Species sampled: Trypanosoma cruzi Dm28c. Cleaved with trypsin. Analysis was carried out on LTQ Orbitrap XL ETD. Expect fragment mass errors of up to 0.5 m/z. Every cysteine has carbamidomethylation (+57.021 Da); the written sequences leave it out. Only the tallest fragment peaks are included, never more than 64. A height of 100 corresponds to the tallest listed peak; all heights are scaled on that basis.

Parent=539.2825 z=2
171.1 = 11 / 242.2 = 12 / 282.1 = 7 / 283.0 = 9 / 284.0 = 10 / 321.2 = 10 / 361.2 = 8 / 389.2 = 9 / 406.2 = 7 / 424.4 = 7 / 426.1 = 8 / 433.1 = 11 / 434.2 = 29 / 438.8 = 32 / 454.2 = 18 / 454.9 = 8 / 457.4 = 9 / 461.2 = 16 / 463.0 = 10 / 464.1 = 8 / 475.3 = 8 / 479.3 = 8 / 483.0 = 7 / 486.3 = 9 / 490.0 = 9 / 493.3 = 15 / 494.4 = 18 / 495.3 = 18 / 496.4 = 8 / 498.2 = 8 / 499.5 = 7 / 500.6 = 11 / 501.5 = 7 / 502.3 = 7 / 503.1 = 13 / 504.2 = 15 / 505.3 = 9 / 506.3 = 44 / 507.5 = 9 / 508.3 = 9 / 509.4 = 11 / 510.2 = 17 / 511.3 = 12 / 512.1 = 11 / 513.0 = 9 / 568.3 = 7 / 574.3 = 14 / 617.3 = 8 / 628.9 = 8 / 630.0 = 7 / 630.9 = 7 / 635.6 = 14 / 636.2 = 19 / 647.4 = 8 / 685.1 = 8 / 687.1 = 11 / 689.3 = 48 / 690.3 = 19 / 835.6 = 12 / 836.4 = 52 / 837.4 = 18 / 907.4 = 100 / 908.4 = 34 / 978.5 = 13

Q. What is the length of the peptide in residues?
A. 10 residues long.

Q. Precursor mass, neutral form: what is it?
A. Subtract 1.00728 from the m/z and multiply the result by 2: 1076.550 Da.

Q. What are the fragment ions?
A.
461.2	y4
574.3	y5
689.3	y6
836.4	y7
907.4	y8
454.2	y8^2
978.5	y9
490.0	y9^2
171.1	b2
242.2	b3
389.2	b4
504.2	b5
617.3	b6
486.3	b5-H2O
361.2	a4
690.3	y6 iso1
837.4	y7 iso1
908.4	y8 iso1

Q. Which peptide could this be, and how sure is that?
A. VAAFDINAEK [0.99]

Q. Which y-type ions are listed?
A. y4, y5, y6, y7, y8 and y9.

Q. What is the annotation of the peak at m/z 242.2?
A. Assignment for m/z 242.2: b3, i.e. the first 3 residues (VAA), charge 1+.